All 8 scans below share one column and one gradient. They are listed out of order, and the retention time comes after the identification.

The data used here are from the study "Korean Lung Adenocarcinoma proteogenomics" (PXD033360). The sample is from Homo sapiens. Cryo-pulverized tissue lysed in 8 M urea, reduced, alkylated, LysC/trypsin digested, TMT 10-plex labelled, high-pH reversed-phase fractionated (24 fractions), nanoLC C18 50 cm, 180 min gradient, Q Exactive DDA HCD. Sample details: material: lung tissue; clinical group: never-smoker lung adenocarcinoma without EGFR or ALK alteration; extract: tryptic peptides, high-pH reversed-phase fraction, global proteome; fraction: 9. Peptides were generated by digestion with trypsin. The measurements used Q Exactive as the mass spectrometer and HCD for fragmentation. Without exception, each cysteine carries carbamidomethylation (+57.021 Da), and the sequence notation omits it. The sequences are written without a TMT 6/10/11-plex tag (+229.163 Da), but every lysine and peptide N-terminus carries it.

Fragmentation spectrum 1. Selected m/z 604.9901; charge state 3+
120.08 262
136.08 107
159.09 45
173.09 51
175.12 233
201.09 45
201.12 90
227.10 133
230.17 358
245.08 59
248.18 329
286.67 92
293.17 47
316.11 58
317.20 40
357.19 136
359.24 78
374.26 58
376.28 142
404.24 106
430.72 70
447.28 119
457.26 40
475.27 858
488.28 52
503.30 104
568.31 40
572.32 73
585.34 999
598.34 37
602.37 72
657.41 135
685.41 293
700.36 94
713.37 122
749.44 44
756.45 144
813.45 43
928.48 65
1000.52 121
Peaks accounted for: 173.09 internal AE-CO | 175.12 y1 | 201.09 internal AE | 227.10 internal PE | 230.17 tag ion | 245.08 internal ED | 293.17 y5 2+ | 316.11 internal AED | 317.20 b1 | 359.24 y3 | 404.24 b2 | 447.28 a3 | 457.26 b3-H2O | 475.27 b3 | 488.28 y4 | 568.31 y5-NH3 | 572.32 b4 | 585.34 y5 | 657.41 a5 | 685.41 b5 | 700.36 y6 | 756.45 b6 | 813.45 y7 | 928.48 y8 | 1000.52 b8
Sequence: SSAPLAEDIDPELAR [very strong]
RT (min): 149.0

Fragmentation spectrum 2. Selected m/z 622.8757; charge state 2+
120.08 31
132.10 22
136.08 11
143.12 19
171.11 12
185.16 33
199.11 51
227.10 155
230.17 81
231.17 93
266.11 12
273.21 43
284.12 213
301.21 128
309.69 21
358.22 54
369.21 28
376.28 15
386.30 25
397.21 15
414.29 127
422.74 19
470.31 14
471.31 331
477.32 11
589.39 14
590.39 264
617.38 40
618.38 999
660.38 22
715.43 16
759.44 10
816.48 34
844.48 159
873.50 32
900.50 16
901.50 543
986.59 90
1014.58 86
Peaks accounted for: 120.08 Imm-F | 132.10 y1 | 143.12 internal LG-CO | 171.11 internal LG | 199.11 internal PE-CO | 227.10 internal PE | 230.17 tag ion | 231.17 y2 | 266.11 internal PEG-H2O | 273.21 a1 | 284.12 internal PEG | 301.21 b1 | 386.30 a2 | 397.21 internal PEGL | 414.29 b2 | 471.31 b3 | 590.39 a4 | 618.38 b4 | 715.43 b5 | 816.48 a6 | 844.48 b6 | 873.50 a7 | 901.50 b7 | 986.59 a8 | 1014.58 b8
Sequence: ALGFPEGLVI [very strong]
RT (min): 180.9

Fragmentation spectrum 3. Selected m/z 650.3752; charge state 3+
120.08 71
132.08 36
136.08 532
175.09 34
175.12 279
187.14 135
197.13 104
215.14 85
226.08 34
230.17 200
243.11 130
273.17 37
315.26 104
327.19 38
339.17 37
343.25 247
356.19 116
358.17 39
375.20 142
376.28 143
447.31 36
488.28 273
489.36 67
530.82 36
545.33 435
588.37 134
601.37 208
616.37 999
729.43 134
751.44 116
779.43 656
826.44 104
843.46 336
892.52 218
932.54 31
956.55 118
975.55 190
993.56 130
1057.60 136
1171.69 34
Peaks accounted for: 136.08 Imm-Y | 175.12 y1 | 187.14 internal LT-CO | 197.13 internal LT-H2O | 215.14 internal LT | 230.17 tag ion | 243.11 internal NQ | 315.26 a1 | 343.25 b1 | 356.19 internal INQ | 358.17 y3-NH3 | 375.20 y3 | 488.28 y4 | 545.33 b2 | 588.37 a3 | 601.37 y5 | 616.37 b3 | 729.43 y6 | 751.44 a4 | 779.43 b4 | 826.44 y7-NH3 | 843.46 y7 | 892.52 b5 | 956.55 y8 | 975.55 b6-H2O | 993.56 b6 | 1057.60 y9
Sequence: LW[+15.9949]AYLTINQLLAER [strong]
RT (min): 179.7

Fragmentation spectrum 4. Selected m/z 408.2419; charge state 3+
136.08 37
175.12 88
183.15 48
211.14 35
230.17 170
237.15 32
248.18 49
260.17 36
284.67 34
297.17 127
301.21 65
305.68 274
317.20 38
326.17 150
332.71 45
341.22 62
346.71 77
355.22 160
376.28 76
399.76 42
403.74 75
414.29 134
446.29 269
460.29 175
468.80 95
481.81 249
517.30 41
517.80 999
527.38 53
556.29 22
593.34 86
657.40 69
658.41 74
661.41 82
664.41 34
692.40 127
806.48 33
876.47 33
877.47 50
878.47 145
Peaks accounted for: 183.15 internal PL-CO | 211.14 internal PL | 230.17 tag ion | 297.17 b3-NH3 2+ | 305.68 b3 2+ | 317.20 b1 | 326.17 internal PLD | 346.71 b4-NH3 2+ | 355.22 b4 2+ | 403.74 b5 2+ | 460.29 b6 2+ | 517.80 b7 2+ | 593.34 b3-NH3 | 692.40 b4-NH3 | 806.48 b5
Sequence: SHRVPLDVA [very strong]
RT (min): 95.0

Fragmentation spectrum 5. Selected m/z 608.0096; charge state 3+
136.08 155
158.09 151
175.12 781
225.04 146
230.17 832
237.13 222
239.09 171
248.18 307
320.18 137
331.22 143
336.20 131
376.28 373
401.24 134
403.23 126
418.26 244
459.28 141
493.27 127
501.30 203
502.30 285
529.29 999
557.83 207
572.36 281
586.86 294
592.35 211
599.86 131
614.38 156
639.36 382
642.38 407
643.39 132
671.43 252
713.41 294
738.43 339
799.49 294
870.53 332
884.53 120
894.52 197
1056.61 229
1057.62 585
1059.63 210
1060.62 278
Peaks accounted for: 158.09 y1-NH3 | 175.12 y1 | 230.17 tag ion | 320.18 y5 2+ | 336.20 internal VVH | 401.24 b2 | 403.23 y3 | 501.30 a3 | 502.30 y4 | 529.29 b3 | 614.38 a4 | 639.36 y5 | 642.38 b4 | 713.41 b5 | 738.43 y6 | 894.52 y8
Sequence: GNQIATNGVVHVIDR [very strong]
RT (min): 117.8

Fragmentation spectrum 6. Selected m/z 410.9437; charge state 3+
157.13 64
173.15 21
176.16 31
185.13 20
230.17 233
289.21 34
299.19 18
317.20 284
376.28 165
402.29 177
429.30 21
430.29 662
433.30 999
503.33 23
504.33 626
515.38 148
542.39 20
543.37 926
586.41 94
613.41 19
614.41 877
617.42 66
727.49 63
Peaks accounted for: 157.13 internal LA-CO | 185.13 internal LA | 230.17 tag ion | 289.21 a1 | 317.20 b1 | 376.28 y1 | 402.29 a2 | 430.29 b2 | 433.30 y2 | 504.33 y3 | 515.38 a3 | 543.37 b3 | 586.41 a4 | 614.41 b4 | 617.42 y4 | 727.49 b5
Sequence: SLLALAGK [very strong]
RT (min): 156.0

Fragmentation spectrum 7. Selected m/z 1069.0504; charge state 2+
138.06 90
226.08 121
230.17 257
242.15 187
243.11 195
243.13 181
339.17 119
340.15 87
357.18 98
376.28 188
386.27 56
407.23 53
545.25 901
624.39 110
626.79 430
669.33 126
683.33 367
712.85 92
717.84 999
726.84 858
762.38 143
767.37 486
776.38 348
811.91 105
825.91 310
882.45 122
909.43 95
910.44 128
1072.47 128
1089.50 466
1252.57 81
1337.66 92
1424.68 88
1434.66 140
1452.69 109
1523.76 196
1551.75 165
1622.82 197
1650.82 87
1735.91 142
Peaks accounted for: 230.17 tag ion | 242.15 y2-H2O | 243.11 internal NQ | 243.13 y2-NH3 | 357.18 y3-NH3 | 386.27 b1 | 626.79 b8 2+ | 683.33 b9 2+ | 717.84 b10-H2O 2+ | 726.84 b10 2+ | 767.37 b11-H2O 2+ | 776.38 b11 2+ | 825.91 b12 2+ | 882.45 b13 2+ | 1072.47 b7-NH3 | 1089.50 b7 | 1252.57 b8 | 1424.68 a10 | 1434.66 b10-H2O | 1452.69 b10 | 1523.76 a11 | 1551.75 b11 | 1622.82 a12 | 1650.82 b12
Sequence: RMPCAEDYLSVVLNQL [very strong]
RT (min): 179.6

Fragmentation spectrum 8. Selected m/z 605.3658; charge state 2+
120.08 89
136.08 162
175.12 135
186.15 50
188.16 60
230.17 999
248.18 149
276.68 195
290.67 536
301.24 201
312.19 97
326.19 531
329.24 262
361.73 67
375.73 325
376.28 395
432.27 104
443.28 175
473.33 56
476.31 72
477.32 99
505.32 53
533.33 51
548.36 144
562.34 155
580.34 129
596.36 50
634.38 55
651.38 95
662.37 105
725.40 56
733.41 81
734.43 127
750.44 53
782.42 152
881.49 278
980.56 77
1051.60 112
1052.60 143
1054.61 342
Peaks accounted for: 120.08 Imm-F | 230.17 tag ion | 301.24 a1 | 329.24 b1 | 376.28 y1 | 476.31 b2 | 477.32 y2 | 533.33 b3 | 548.36 y3 | 596.36 p-H2O 2+ | 634.38 a4 | 662.37 b4 | 733.41 b5 | 734.43 y5 | 881.49 y6
Sequence: VFGEATK [very strong]
RT (min): 123.0